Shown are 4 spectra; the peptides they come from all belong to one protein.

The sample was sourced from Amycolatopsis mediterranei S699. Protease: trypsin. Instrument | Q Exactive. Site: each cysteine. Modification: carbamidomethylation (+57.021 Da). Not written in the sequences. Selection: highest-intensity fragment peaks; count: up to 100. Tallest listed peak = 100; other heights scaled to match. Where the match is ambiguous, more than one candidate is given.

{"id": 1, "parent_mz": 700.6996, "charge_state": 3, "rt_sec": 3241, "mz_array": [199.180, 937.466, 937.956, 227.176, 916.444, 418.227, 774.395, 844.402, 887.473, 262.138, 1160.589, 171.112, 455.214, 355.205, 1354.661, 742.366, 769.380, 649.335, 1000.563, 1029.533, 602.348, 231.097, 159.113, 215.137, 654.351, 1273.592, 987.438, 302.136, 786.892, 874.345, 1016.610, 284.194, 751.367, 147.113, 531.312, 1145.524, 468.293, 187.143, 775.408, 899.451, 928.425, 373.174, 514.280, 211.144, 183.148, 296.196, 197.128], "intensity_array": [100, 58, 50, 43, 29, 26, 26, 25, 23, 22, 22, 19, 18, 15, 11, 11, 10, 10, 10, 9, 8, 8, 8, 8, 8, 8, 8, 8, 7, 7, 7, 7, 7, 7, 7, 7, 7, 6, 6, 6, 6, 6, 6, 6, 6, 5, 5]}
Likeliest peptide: LLSVDAFGHCILGDALGVDK 99%
Annotated peaks: y1 at 147.113; y2 at 262.138; y4 at 418.227; y5 at 531.312; y6 at 602.348; y8 at 774.395; y9 at 887.473; y10 at 1000.563; y11 at 1160.589; y12²⁺ at 649.335; y13 at 1354.661; y14²⁺ at 751.367; y15²⁺ at 786.892; y16²⁺ at 844.402; y18²⁺ at 937.466; b2 at 227.176; y5-NH3 at 514.280; y14-H2O²⁺ at 742.366; b3-H2O at 296.196; a2 at 199.180; internal-LG at 171.112; internal-ILG at 284.194; internal-SVD at 302.136

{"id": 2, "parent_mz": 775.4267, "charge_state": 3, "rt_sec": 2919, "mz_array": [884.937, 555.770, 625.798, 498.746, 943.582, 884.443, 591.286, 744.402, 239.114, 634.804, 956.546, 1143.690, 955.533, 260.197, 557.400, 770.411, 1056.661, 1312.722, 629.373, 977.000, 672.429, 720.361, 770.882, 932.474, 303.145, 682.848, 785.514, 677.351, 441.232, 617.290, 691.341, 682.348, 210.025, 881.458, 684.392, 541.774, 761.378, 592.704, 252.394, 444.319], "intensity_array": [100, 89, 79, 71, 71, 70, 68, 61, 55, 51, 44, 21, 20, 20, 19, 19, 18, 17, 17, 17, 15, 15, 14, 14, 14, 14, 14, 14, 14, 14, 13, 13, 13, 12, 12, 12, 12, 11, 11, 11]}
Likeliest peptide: YRVPIDHDNASLGTIDIALLK 99%
Annotated peaks: y2 at 260.197; y4 at 444.319; y5 at 557.400; y6 at 672.429; y7 at 785.514; y9 at 943.582; y10 at 1056.661; y11 at 1143.690; b5 at 629.373; b6 at 744.402; b7 at 881.458; b7²⁺ at 441.232; b8²⁺ at 498.746; b9²⁺ at 555.770; b10²⁺ at 591.286; b11²⁺ at 634.804; b12²⁺ at 691.341; b16²⁺ at 884.443; b2-NH3 at 303.145; b11-H2O²⁺ at 625.798; b12-H2O²⁺ at 682.348; b14-H2O²⁺ at 761.378; b17-NH3²⁺ at 932.474; b12-H2O²⁺ iso1 at 682.848; b16²⁺ iso1 at 884.937

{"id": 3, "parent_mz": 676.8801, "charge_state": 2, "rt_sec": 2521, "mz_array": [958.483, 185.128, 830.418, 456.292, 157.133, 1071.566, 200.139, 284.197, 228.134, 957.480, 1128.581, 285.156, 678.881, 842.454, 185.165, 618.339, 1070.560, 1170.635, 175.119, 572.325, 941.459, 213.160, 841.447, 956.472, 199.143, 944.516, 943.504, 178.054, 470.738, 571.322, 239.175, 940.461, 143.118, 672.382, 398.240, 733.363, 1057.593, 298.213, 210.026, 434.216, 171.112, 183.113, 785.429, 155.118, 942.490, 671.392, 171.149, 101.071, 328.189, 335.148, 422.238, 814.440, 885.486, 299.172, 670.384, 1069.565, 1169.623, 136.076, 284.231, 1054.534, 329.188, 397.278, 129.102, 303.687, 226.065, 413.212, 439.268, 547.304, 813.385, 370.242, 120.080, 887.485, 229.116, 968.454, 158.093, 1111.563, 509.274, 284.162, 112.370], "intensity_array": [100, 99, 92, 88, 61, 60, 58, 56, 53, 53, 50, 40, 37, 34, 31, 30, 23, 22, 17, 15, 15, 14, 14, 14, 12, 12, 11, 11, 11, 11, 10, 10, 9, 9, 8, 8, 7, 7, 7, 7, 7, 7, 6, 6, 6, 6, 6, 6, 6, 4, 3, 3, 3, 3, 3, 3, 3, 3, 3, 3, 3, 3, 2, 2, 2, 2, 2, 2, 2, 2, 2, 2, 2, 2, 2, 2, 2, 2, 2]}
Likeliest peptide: AIVIDGNVDPALR 99%
Annotated peaks: y1 at 175.119; y4 at 456.292; y5 at 571.322; y6 at 670.384; y8 at 841.447; y9 at 956.472; y10 at 1069.565; b2 at 185.128; b3 at 284.197; b4 at 397.278; y1-NH3 at 158.093; y4-NH3 at 439.268; a2 at 157.133; internal-VID at 328.189

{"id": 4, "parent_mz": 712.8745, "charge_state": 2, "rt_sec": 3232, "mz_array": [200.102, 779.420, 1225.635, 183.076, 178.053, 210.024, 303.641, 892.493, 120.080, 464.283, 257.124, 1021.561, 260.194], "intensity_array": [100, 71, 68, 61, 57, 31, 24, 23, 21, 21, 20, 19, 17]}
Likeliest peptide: AQGFEISLDGFLK 99%
Annotated peaks: y2 at 260.194; y4 at 464.283; y7 at 779.420; y8 at 892.493; y9 at 1021.561; y11 at 1225.635; b2 at 200.102; b3 at 257.124; b2-NH3 at 183.076; imm(F) at 120.080

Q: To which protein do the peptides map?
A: Peptidase/hydrolase (RAM_25245, A0A9R0NZG3).

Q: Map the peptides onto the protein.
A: YRVPIDHDNASLGTIDIALLK (68-88), AIVIDGNVDPALR (244-256), AQGFEISLDGFLK (268-280), LLSVDAFGHCILGDALGVDK (487-506).

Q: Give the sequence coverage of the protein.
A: 67 of the 534 residues, or 13%.